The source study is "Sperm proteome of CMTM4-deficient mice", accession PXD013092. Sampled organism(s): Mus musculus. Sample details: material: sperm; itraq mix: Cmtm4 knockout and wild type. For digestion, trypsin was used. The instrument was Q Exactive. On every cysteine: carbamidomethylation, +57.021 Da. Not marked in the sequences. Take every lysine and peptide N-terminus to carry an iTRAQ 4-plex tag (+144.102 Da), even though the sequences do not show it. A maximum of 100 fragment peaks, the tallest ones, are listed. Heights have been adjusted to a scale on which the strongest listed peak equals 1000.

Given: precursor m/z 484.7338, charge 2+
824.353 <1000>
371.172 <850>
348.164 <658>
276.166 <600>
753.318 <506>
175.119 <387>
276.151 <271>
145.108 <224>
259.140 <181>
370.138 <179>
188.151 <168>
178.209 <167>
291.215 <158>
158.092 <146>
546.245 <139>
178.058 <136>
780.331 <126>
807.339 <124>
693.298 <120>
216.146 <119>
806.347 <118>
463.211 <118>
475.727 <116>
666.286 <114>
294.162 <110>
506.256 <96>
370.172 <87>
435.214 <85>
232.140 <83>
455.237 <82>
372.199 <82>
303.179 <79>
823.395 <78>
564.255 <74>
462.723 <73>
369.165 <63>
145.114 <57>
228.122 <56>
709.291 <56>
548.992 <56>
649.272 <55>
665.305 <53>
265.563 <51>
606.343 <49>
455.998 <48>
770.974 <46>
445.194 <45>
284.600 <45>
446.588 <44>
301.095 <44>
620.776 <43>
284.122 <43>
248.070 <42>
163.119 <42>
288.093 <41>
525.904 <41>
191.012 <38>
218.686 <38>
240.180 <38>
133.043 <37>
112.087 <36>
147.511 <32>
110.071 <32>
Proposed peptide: ASCTETR (99%)
Elemental formula: C34[13C]3H65N12[15N]O15S
Theoretical neutral mass: 967.4515 Da
Precursor mass error: +1.6 ppm
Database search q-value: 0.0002
Taxon: Mus musculus
Observed mass: 967.453 Da
Annotation: 175.12 [y1+], 276.17 [y2+], 506.26 [y4+], 666.29 [y5+], 753.32 [y6+], 216.15 [b1+], 303.18 [b2+], 463.21 [b3+], 564.26 [b4+], 693.30 [b5+], 158.09 [y1-NH3+], 259.14 [y2-NH3+], 445.19 [b3-H2O+], 546.25 [b4-H2O+], 188.15 [a1+], 435.21 [a3+], 665.31 [a5+], 475.73 [p-H2O++], 112.09 [immonium R-NH3], 133.04 [immonium C(cam)], 145.11 [intact tag]